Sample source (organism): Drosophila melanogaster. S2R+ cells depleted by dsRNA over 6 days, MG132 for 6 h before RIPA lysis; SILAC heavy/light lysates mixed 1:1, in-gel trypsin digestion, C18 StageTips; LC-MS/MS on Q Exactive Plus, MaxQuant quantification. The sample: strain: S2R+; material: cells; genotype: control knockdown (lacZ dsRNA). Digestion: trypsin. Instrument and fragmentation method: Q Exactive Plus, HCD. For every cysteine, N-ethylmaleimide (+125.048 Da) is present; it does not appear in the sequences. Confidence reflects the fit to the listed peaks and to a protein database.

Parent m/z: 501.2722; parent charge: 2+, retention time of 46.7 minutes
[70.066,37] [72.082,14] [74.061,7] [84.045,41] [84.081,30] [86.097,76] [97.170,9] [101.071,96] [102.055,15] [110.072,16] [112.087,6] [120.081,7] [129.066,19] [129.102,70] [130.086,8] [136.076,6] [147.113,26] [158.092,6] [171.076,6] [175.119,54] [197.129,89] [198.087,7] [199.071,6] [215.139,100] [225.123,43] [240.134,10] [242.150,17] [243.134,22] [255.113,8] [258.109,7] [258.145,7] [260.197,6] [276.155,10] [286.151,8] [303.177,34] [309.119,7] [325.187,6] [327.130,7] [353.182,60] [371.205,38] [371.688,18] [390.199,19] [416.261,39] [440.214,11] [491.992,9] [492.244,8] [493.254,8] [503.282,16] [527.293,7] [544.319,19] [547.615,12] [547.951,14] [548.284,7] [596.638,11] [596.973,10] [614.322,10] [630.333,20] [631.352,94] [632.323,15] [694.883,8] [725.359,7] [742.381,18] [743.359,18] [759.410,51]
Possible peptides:
* ELQSQLQR - 0.99
Mods: none | Elemental formula: C41H72N14O15 | Theoretical neutral mass: 1000.5302 Da | Bonds covered: 6 of 7 | From protein: Nuclear pore complex protein Nup154 (Nup154, Q9V463) | Location: 1355-1362 | Observed mass: 1000.530 Da
Marked peaks: {"175.12": "y1", "303.18": "y2", "416.26": "y3", "544.32": "y4", "631.35": "y5", "759.41": "y6", "243.13": "b2", "158.09": "y1-17", "286.15": "y2-17", "527.29": "y4-17", "614.32": "y5-17", "742.38": "y6-17", "371.21": "y6-18(2+)", "225.12": "b2-18", "353.18": "b3-18", "440.21": "b4-18", "102.06": "a1", "215.14": "a2", "242.15": "int. LQ", "84.05": "immonium E-18", "86.10": "immonium L/I", "101.07": "immonium Q", "112.09": "immonium R-17"}